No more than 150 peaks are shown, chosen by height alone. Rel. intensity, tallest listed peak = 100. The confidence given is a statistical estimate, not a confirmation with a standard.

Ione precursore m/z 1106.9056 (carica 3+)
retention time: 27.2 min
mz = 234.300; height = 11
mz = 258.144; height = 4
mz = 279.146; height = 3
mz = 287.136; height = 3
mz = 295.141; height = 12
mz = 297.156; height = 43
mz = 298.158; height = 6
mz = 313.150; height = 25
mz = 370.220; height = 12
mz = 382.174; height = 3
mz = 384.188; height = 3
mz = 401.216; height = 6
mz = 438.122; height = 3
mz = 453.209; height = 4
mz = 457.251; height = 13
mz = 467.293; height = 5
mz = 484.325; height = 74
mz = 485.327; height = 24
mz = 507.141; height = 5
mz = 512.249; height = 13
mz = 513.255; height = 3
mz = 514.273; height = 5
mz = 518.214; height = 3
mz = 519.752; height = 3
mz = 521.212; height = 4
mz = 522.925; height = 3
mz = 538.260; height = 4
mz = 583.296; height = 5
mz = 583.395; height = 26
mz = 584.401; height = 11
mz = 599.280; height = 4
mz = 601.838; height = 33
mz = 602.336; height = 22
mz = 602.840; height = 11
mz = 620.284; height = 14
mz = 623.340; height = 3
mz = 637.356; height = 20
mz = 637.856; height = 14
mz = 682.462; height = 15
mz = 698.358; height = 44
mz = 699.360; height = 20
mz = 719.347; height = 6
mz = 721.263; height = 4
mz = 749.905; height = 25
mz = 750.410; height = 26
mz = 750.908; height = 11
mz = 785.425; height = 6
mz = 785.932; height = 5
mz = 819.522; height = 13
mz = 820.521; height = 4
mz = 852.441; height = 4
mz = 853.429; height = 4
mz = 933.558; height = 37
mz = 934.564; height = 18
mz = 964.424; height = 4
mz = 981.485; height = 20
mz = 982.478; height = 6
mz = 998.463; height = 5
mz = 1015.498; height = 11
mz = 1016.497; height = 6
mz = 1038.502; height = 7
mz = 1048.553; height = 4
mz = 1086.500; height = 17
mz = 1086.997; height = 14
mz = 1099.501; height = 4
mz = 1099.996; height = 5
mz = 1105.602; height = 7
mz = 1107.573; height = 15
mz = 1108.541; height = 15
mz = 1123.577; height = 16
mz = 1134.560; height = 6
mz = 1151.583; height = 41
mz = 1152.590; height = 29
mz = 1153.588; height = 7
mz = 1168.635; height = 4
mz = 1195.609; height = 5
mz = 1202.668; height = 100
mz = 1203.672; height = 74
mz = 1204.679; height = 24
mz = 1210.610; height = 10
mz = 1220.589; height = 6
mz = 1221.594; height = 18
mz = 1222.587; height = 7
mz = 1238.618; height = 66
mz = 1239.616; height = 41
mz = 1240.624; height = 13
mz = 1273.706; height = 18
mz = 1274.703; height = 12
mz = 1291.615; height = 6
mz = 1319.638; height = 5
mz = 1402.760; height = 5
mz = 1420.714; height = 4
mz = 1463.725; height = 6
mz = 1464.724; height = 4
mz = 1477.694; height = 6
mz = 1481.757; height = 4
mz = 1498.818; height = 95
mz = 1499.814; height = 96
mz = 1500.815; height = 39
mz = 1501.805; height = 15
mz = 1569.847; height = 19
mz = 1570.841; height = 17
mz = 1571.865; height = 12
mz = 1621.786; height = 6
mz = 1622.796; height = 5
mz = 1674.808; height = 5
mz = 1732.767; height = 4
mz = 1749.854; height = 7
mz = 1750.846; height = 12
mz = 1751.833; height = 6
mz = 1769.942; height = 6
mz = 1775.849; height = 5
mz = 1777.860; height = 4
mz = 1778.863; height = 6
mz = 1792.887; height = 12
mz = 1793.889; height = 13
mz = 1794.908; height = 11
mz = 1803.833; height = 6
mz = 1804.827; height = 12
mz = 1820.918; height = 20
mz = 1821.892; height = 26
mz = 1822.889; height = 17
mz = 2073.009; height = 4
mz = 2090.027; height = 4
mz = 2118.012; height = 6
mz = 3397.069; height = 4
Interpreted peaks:
y4	484.325
y5	583.395
y6	682.462
y7	819.522
y8	933.558
y8++	467.293
y11	1202.668
y11++	601.838
y12	1273.706
y12++	637.356
y14	1498.818
y14++	749.905
y15	1569.847
y15++	785.425
b3	370.220
b4	457.251
b5	514.273
b7	698.358
b9	852.441
b10	981.485
b11	1038.502
b11++	519.752
b12	1151.583
b13	1238.618
b15	1463.725
b17	1621.786
b18	1749.854
b12-NH3	1134.560
b13-H2O	1220.589
b13-NH3	1221.594
internal VAS	258.144
internal QSA	287.136
internal SPQ-H2O	295.141
internal QAP	297.156
internal SPQ	313.150
internal PQSA	384.188
internal PQSAQ	512.249
internal PGDNH	521.212
internal PGDNHV	620.284
internal QAP iso1	298.158
y4 iso1	485.327
internal PQSAQ iso1	513.255
y5 iso1	584.401
y11++ iso1	602.336
y11++ iso2	602.840
y12++ iso1	637.856
b7 iso1	699.360
y14++ iso1	750.410
y14++ iso2	750.908
y15++ iso1	785.932
y7 iso1	820.521
y8 iso1	934.564
b12 iso1	1152.590
b12 iso2	1153.588
y11 iso1	1203.672
y11 iso2	1204.679
b13 iso1	1239.616
b13 iso2	1240.624
y12 iso1	1274.703
b15 iso1	1464.724
y14 iso1	1499.814
y14 iso2	1500.815
y15 iso1	1570.841
b17 iso1	1622.796
b18 iso1	1750.846
Peptide call: (+43.01)-RVASGPSPGEGISPQSAQAPQAPGDNHVVPVLR
P(correct): 0.99
Runners-up: none
Molecular formula: C141H228N46O47
Calculated monoisotopic mass: 3317.6865 Da
Mass error: +2.6 ppm
Explained intensity: 76%
Cleavages seen: 20 of 32
Organism: Homo sapiens
Neutral mass: 3317.695 Da
Stretches of unproven order: R1-A3, P6-S7, P8-G9, P14-Q15, S16-A17, P20-Q21, P23-D25, P30-R33

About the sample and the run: Sample species: Homo sapiens. Experimental condition: material: lung tissue; clinical group: lung squamous cell carcinoma tumor; method: label-free LC-MS/MS, Q Exactive, basic reversed-phase fractionation; fraction: bRPLC fraction 07. Digestion protease: trypsin. Frag. method: HCD.